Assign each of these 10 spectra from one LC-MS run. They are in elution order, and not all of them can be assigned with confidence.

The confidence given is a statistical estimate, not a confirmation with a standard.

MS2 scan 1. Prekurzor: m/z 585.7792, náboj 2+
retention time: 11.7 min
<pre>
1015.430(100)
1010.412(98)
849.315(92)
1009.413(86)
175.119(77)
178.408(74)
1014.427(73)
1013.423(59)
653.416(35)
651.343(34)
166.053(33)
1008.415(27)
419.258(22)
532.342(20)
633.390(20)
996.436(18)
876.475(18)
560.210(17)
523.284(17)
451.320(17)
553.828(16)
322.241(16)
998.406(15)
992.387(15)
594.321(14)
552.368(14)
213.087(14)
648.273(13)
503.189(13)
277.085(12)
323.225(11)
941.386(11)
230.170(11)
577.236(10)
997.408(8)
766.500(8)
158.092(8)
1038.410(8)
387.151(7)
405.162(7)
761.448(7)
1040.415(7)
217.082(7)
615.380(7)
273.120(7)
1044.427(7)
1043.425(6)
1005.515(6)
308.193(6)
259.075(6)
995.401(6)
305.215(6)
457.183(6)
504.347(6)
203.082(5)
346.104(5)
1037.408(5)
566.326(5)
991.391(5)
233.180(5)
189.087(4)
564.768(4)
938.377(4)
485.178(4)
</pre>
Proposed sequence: [TMTpro]-NLTQDEM[Oxidation] (80%)
Observed mass: 1169.544 Da
Annotation: 166.053 y1, 419.258 b1, 532.342 b2, 633.390 b3, 761.448 b4, 876.475 b5, 1005.515 b6, 277.085 y2-H2O, 615.380 b3-H2O, 504.347 a2, 305.215 intact tag

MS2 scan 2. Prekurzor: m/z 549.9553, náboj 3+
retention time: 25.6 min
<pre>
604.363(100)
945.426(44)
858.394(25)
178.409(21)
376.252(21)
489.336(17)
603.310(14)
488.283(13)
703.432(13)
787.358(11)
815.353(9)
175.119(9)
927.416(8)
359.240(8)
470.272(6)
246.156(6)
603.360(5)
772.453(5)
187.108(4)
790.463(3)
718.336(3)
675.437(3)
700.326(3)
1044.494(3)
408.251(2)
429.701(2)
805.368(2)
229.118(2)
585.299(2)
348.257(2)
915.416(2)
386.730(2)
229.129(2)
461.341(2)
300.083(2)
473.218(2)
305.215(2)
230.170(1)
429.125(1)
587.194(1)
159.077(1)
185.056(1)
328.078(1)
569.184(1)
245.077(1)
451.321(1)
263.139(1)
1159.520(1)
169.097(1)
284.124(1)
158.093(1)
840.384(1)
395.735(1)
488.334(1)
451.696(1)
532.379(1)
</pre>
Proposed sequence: [TMTpro]-ALDVSAS[Dehydrated]DDEIAR (65%); else [TMTpro]-ALDVSASD[Dehydrated]DEIAR (20%)
The site of the modification is ambiguous.
Observed mass: 1646.844 Da
Annotation (top candidate): 175.119 y1, 246.156 y2, 359.240 y3, 488.283 y4, 603.310 y5, 718.336 y6, 787.358 y7, 858.394 y8, 429.701 y8^2, 945.426 y9, 473.218 y9^2, 1044.494 y10, 1159.520 y11, 376.252 b1, 489.336 b2, 604.363 b3, 703.432 b4, 790.463 b5, 158.093 y1-NH3, 229.129 y2-NH3, 470.272 y4-H2O, 585.299 y5-H2O, 700.326 y6-H2O, 840.384 y8-H2O, 927.416 y9-H2O, 772.453 b5-H2O, 348.257 a1, 461.341 a2, 675.437 a4, 159.077 int SA, 169.097 int VS-H2O, 185.056 int S[Dehydrated]D, 187.108 int VS, 229.118 int LD, 245.077 int DE, 300.083 int S[Dehydrated]DD, 429.125 int S[Dehydrated]DDE, 305.215 intact tag

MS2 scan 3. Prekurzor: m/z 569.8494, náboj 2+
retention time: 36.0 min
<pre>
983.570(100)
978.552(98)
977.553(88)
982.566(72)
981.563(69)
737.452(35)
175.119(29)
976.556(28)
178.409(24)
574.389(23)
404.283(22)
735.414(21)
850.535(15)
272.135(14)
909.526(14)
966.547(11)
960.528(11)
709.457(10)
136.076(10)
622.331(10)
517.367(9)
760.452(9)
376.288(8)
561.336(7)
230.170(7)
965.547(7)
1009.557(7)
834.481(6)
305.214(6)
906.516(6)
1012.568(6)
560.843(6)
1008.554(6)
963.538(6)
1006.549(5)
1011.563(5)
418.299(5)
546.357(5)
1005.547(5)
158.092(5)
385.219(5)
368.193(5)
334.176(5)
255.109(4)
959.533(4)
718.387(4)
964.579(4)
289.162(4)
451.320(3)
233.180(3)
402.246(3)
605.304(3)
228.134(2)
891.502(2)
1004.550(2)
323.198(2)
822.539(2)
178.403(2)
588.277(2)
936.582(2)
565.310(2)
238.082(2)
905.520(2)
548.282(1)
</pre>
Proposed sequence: [TMTpro]-VLGYLNR (99%)
Error: +1.0 ppm
Observed mass: 1137.684 Da
Peptide ends: one end was not made by the enzyme
Order not fixed by the main ion series: none
Annotation: 175.119 y1, 289.162 y2, 402.246 y3, 565.310 y4, 622.331 y5, 735.414 y6, 404.283 b1, 517.367 b2, 574.389 b3, 737.452 b4, 850.535 b5, 964.579 b6, 158.092 y1-NH3, 272.135 y2-NH3, 385.219 y3-NH3, 548.282 y4-NH3, 605.304 y5-NH3, 718.387 y6-NH3, 376.288 a1, 709.457 a4, 822.539 a5, 936.582 a6, 560.843 p-H2O^2, 561.336 p-NH3^2, 334.176 int LGY, 136.076 imm(Y), 305.214 intact tag

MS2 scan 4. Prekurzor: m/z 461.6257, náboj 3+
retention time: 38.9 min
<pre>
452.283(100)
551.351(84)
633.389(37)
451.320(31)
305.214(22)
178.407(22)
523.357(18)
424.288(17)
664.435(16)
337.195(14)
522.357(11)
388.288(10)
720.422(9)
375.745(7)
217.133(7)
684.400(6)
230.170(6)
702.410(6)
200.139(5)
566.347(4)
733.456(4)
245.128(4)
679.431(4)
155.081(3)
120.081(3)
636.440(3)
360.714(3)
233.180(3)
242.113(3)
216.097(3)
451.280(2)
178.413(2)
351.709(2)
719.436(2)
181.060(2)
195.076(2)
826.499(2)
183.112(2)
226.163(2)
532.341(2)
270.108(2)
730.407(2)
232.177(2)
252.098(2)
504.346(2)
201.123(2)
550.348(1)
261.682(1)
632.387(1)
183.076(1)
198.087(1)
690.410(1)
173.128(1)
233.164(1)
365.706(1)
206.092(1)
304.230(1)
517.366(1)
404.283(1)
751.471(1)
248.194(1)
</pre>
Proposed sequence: [TMTpro]-FVLS[Dehydrated]QAK[TMTpro] (90%)
Error: -1.9 ppm
Observed mass: 1381.855 Da
Order not fixed by the main ion series: none
Annotation: 451.320 y1, 226.163 y1^2, 522.357 y2, 261.682 y2^2, 719.436 y4, 452.283 b1, 551.351 b2, 664.435 b3, 733.456 b4, 504.346 y2-H2O, 633.389 y3-NH3, 702.410 y4-NH3, 351.709 y4-NH3^2, 424.288 a1, 523.357 a2, 636.440 a3, 183.112 int LS[Dehydrated], 198.087 int S[Dehydrated]Q, 120.081 imm(F), 305.214 intact tag

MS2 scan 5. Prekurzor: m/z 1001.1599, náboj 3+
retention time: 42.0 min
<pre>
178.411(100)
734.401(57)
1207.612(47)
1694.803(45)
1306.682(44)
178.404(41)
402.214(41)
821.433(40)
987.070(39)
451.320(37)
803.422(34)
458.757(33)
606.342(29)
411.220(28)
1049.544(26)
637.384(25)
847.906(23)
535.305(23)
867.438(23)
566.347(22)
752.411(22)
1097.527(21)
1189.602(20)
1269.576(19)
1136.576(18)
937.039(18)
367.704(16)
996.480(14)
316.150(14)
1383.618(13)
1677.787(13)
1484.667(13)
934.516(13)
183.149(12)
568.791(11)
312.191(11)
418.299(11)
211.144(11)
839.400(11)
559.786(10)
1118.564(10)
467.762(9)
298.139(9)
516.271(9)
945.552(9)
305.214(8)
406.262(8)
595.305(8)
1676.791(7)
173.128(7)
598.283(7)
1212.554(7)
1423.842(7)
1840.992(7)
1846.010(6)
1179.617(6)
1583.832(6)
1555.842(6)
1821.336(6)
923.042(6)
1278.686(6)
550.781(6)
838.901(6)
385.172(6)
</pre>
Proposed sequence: [TMTpro]-TEAQSLDSAVPLTNGDTEDDADK[TMTpro] picked at isotope +1 (90%)
Observed mass: 3000.458 Da (M+1 peak)
Order not fixed by the main ion series: P11-L12
Annotation: 451.320 y1, 566.347 y2, 637.384 y3, 752.411 y4, 867.438 y5, 996.480 y6, 1097.527 y7, 1212.554 y8, 1269.576 y9, 1383.618 y10, 1484.667 y11, 1694.803 y13, 847.906 y13^2, 406.262 b1, 535.305 b2, 606.342 b3, 734.401 b4, 821.433 b5, 934.516 b6, 1049.544 b7, 1136.576 b8, 1207.612 b9, 1306.682 b10, 367.704 y4-H2O^2, 1676.791 y13-H2O, 1677.787 y13-NH3, 838.901 y13-H2O^2, 839.400 y13-NH3^2, 803.422 b5-H2O, 1118.564 b8-H2O, 1189.602 b9-H2O, 1179.617 a9, 1278.686 a10, 183.149 int PL-CO, 211.144 int PL, 298.139 int SLD-H2O, 312.191 int PLT, 316.150 int SLD, 598.283 int PLTNGD, 305.214 intact tag

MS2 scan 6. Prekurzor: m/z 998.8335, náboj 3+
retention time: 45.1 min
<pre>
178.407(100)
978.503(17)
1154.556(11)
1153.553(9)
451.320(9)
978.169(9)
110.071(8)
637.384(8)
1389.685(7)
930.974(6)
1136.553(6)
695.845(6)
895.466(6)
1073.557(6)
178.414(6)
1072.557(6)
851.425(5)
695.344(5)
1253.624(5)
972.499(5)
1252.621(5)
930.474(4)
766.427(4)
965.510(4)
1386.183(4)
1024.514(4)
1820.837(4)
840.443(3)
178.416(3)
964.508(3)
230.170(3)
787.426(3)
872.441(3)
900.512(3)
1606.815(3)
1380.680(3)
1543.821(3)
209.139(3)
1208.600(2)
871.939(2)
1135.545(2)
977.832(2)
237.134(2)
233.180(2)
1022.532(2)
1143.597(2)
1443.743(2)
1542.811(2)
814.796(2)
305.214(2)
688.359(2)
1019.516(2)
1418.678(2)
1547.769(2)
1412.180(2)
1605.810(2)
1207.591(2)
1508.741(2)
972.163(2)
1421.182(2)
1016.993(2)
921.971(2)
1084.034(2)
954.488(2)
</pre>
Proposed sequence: [TMTpro]-M[Oxidation]ENGVLGN[Deamidated]ALEGVHVEEEEGEK[TMTpro] (90%)
Error: +0.1 ppm
Observed mass: 2993.479 Da
Order not fixed by the main ion series: M1-V5, G7-N8, L10-V13, G20-E21
Annotation: 451.320 y1, 637.384 y3, 766.427 y4, 895.466 y5, 1024.514 y6, 1153.553 y7, 1252.621 y8, 1389.685 y9, 851.425 b5, 964.508 b6, 1136.553 b8, 1207.591 b9, 1605.810 b13, 871.939 b14^2, 1135.545 y7-H2O, 688.359 b4-CH4SO, 787.426 b5-CH4SO, 900.512 b6-CH4SO, 1072.557 b8-CH4SO, 1143.597 b9-CH4SO, 110.071 imm(H), 305.214 intact tag, 872.441 b14^2 M+1, 965.510 b6 M+1, 1073.557 b8-CH4SO M+1, 1154.556 y7 M+1, 1208.600 b9 M+1, 1253.624 y8 M+1, 1606.815 b13 M+1

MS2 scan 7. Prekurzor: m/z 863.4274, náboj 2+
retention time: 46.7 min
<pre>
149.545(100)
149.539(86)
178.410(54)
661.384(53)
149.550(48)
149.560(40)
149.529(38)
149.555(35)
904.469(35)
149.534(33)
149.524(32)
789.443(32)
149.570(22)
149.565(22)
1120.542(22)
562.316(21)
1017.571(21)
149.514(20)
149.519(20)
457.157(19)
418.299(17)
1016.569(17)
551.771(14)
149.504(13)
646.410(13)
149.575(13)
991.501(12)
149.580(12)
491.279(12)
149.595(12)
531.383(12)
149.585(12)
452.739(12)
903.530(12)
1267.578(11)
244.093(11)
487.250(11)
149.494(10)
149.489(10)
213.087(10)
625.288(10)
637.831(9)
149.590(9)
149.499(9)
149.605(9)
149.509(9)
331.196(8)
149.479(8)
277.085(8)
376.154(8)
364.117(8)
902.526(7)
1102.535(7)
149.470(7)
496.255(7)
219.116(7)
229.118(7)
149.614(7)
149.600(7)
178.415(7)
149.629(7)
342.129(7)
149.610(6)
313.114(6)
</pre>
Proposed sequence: [TMTpro]-ADAVQDSEM[Oxidation]VELV (99%)
Error: -3.5 ppm
Observed mass: 1724.840 Da
Peptide ends: one end was not made by the enzyme
Order not fixed by the main ion series: A1-D2, V10-V13
Annotation: 491.279 b2, 562.316 b3, 661.384 b4, 789.443 b5, 904.469 b6, 991.501 b7, 1120.542 b8, 1267.578 b9, 1102.535 b8-H2O

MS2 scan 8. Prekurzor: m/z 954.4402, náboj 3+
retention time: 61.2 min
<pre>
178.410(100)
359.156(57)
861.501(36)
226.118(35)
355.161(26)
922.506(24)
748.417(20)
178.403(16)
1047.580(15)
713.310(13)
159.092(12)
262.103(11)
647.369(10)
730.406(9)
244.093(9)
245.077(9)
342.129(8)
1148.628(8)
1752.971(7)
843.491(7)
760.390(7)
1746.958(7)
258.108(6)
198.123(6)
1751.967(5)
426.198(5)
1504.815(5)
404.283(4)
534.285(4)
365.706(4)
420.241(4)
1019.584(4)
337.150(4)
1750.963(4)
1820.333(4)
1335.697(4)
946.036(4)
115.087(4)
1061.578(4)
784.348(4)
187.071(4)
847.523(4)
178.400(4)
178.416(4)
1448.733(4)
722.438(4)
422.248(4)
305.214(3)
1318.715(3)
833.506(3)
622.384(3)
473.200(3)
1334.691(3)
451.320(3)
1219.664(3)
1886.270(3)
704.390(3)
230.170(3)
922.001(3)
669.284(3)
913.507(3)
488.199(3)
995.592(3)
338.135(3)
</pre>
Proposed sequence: [TMTpro]-DNLTLWTADNAGEEGGEAPQEPQS[Formyl] (90%)
Error: +1.0 ppm
Observed mass: 2860.299 Da
Order not fixed by the main ion series: A11-E17, P19-Q20, Q23-S24
Annotation: 262.103 y2, 359.156 y3, 488.199 y4, 713.310 y6, 784.348 y7, 420.241 b1, 534.285 b2, 647.369 b3, 748.417 b4, 861.501 b5, 1047.580 b6, 1148.628 b7, 1219.664 b8, 1334.691 b9, 1448.733 b10, 244.093 y2-H2O, 245.077 y2-NH3, 342.129 y3-NH3, 730.406 b4-H2O, 843.491 b5-H2O, 833.506 a5, 1019.584 a6, 187.071 int AD, 198.123 int PQ-CO, 226.118 int PQ, 258.108 int QE, 337.150 int PQE-H2O, 355.161 int PQE, 426.198 int EAPQ, 159.092 imm(W), 305.214 intact tag, 1335.697 b9 M+1

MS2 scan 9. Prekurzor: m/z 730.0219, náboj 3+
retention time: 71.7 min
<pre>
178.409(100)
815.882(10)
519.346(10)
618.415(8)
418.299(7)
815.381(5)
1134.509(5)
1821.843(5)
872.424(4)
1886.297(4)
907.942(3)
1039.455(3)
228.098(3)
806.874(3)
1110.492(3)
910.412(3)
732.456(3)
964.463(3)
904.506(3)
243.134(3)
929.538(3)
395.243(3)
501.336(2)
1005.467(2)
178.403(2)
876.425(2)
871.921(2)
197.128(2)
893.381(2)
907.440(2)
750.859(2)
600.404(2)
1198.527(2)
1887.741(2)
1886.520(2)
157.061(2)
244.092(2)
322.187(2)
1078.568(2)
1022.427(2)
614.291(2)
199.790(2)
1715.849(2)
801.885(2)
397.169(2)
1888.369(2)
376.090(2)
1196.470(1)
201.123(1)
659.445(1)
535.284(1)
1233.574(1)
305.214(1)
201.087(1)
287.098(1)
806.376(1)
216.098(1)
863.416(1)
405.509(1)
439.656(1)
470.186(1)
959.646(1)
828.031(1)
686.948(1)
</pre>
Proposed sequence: [TMTpro]-ITVNGDSSAEAEELANEI + a sodium ion in place of a proton (+21.982 Da) (site open) (40%)
Observed mass: 2187.044 Da
Annotation: 910.412 y8, 1039.455 y9, 1110.492 y10, 418.299 b1, 519.346 b2, 618.415 b3, 732.456 b4, 904.506 b6, 1078.568 b8, 243.134 y2-H2O, 893.381 y8-NH3, 1022.427 y9-NH3, 501.336 b2-H2O, 600.404 b3-H2O, 305.214 intact tag

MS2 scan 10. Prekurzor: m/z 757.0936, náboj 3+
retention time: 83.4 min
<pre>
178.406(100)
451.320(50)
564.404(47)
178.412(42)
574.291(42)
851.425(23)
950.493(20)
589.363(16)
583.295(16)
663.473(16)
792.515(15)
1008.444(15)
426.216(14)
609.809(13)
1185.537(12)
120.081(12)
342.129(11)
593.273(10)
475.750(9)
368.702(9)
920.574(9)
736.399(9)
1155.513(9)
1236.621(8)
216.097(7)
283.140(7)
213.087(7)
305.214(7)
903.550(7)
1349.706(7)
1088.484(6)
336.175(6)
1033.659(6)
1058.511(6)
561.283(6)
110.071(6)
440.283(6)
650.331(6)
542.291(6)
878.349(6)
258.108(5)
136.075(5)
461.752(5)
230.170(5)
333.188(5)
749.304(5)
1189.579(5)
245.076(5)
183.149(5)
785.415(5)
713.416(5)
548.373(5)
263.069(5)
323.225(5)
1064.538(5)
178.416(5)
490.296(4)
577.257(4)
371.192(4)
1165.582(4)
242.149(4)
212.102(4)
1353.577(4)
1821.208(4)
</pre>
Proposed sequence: [TMTpro]-AGGVM[Oxidation]DVNTALQEVLK[TMTpro] (99%)
Error: -2.4 ppm
Observed mass: 2268.259 Da
Peptide ends: one end was not made by the enzyme
Order not fixed by the main ion series: A1-G3
Annotation: 451.320 y1, 564.404 y2, 663.473 y3, 792.515 y4, 920.574 y5, 1033.659 y6, 490.296 b3, 589.363 b4, 736.399 b5, 851.425 b6, 950.493 b7, 1064.538 b8, 1165.582 b9, 1236.621 b10, 1349.706 b11, 903.550 y5-NH3, 371.192 int LQE, 305.214 intact tag

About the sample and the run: Source organism: Homo sapiens. Recorded for this sample: strain: HCT116; material: cell lysate; extract: soluble fraction after 48-58 °C heat gradient; multiplexed treatments: water control, O-acetyl-ADP-ribose, ADP-ribose, nicotinamide, NAD, AMP (1 mM each). Digestion enzyme: trypsin. The peptide ions were fragmented by HCD; the mass spectrometer was Orbitrap Fusion Lumos.